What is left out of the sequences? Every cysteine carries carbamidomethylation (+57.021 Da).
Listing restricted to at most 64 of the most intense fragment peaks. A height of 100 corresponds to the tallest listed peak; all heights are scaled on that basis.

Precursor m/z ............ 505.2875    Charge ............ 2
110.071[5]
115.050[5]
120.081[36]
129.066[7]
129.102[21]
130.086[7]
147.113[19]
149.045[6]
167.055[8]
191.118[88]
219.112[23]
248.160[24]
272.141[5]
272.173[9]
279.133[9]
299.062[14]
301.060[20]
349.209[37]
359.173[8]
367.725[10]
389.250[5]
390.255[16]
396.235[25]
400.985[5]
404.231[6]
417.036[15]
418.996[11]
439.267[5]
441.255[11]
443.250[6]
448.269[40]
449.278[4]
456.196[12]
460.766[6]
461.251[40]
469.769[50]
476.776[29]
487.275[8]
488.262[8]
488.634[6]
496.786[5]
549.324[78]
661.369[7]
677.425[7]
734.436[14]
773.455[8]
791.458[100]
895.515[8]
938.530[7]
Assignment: AFK[GG]TVTTK (99%)
Modifications: a diglycine remnant of ubiquitin on K3; Molecular formula: C45H76N12O14; Precursor mass error: +0.1 ppm; Backbone bonds with an ion: 6 of 7; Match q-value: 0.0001; From protein: Titin (Ttn, A2ASS6); Location: 31372-31379; Species: Mus musculus; Order taken from the database: T4-V5
Fragment assignments: {"imm F": 120.081, "y1-H2O": 129.102, "y1-NH3": 130.086, "y1": 147.113, "a2": 191.118, "b2": 219.112, "y2": 248.160, "y3": 349.209, "y6(2+)": 396.235, "y7-H2O(2+)": 460.766, "b3": 461.251, "y7(2+)": 469.769, "y5": 549.324, "b5": 661.369, "y6-H2O": 773.455, "y6": 791.458, "y7": 938.530}

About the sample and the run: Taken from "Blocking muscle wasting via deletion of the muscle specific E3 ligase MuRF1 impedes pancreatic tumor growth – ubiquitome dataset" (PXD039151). The sample derives from Mus musculus. Sample details: material: tibialis anterior muscle (pooled); extract: diGly (K-ε-GG) ubiquitin remnant peptide enrichment. Cleavage enzyme: trypsin. Run on Orbitrap Fusion Lumos, fragmented with HCD.